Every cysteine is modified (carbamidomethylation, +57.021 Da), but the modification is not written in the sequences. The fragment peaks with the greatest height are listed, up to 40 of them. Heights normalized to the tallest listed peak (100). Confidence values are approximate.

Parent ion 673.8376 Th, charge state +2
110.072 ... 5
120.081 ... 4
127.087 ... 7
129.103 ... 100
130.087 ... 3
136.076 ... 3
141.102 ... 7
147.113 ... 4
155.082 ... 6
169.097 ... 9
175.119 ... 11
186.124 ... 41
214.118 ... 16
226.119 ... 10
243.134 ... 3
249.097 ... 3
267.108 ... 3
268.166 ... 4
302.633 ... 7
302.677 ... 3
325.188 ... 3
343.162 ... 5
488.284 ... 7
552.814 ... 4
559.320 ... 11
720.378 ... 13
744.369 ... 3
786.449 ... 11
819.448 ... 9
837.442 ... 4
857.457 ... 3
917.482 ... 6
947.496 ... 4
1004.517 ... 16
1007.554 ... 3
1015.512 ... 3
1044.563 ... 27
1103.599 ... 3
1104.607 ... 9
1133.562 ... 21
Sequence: NVESMNLAAIER
Assignment confidence: 99%
Other contenders: none found
Elemental formula: C55H95N17O20S | Calculated monoisotopic mass: 1345.6660 Da | Precursor mass error: -4.0 ppm | Intensity explained: 35% | Backbone bonds with an ion: 7 of 11 | Protein match: Dihydrolipoyllysine-residue succinyltransferase component of 2-oxoglutarate dehydrogenase complex, mitochondrial (EmuJ_000851500, A0A068YCB5) | Position in protein: 311-322 | Organism: Echinococcus multilocularis | Measured neutral mass: 1345.661 Da | Residues the ladder does not order: N1-V2, N6-L7, A9-E11
Fragment matches:
  186.124 a2
  1133.562 y10
  214.118 b2
  1004.517 y9
  559.320 y5
  175.119 y1
  786.449 y7
  488.284 y4
  917.482 y8
  343.162 b3

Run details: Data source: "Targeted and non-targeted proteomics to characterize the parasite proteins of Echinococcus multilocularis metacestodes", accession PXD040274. In terms of species, the sample is from Echinococcus multilocularis. Sample details: material: metacestode vesicle tissue; method: nanoLC C18, Q Exactive, data-dependent label-free. Proteolysis: trypsin. Fragmentation = HCD.